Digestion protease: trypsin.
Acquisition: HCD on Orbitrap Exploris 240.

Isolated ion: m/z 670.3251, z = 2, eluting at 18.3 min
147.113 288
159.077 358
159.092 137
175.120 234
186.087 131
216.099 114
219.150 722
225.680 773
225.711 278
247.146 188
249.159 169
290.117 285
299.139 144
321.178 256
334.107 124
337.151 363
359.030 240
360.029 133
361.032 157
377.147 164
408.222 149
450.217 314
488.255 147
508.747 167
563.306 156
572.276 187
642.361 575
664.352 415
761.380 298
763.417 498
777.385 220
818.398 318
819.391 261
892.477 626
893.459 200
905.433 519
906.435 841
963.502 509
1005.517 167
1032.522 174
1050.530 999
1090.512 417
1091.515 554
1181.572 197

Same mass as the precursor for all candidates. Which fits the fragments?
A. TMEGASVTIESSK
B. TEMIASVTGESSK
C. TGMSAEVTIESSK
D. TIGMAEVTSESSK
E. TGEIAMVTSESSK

C fits best.

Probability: 0.99
Annotated peaks: 1050.530: y10, 963.502: y9, 763.417: y7, 664.352: y6, 159.077: b2, 450.217: y4, 147.113: y1, 290.117: b3, 321.178: y3, 1181.572: y11, 1032.522: y10-H2O, 377.147: b4, 563.306: y5